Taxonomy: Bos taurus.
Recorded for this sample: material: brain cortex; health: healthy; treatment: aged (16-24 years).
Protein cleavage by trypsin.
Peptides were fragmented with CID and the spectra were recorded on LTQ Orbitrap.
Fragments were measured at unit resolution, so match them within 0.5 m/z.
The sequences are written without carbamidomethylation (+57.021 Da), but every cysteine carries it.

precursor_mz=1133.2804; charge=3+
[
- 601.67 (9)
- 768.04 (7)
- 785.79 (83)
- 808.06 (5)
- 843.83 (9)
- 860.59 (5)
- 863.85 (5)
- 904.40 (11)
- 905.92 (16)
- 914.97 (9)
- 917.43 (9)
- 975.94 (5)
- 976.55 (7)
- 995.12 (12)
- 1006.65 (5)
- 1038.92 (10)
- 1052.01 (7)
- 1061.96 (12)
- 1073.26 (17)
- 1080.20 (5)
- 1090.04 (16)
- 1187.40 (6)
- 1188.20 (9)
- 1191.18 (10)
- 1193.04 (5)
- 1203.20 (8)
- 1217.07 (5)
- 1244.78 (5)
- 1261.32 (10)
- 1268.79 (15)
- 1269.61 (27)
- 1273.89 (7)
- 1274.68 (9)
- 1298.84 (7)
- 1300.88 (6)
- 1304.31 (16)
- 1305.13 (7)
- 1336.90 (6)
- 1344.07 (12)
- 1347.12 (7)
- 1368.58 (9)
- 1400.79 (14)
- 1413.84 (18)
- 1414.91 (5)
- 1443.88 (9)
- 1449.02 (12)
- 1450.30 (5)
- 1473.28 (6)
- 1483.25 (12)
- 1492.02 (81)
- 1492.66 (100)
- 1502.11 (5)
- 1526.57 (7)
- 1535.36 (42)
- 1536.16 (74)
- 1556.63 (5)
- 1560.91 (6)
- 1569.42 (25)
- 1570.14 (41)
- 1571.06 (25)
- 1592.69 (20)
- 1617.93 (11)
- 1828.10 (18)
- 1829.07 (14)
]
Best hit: LTISPDYAYGATGHPGIIPPNATLIFDVELLK at M+1 - 80%; else LTISPDYAYGATGHPGIIPPN[+0.9840]ATLIFDVELLK - 5%; else another sequence or form - 15%
The extra dalton could be deamidation or an isotope peak.
Peaks accounted for, taking the likeliest candidate:
| m/z | ion |
|---|---|
| 601.67 | y(5) |
| 785.79 | y(14)^2 |
| 863.85 | y(7) |
| 905.92 | b(18)-H2O^2 |
| 975.94 | y(18)^2 |
| 976.55 | y(8) |
| 995.12 | y(28)^3 |
| 1006.65 | b(9)-H2O |
| 1061.96 | y(30)^3 |
| 1090.04 | y(9) or y(31)-NH3^3 |
| 1187.40 | y(23)^2 |
| 1268.79 | y(24)^2 |
| 1304.31 | y(25)^2 |
| 1492.02 | y(28)^2 |
| 1526.57 | y(29)-H2O^2 |
| 1535.36 | y(29)^2 |
| 1569.42 | b(30)^2 |
| 1570.14 | y(14) |
| 1571.06 | y(14)+i |
| 1828.10 | b(18) |
| 1829.07 | b(18)+i |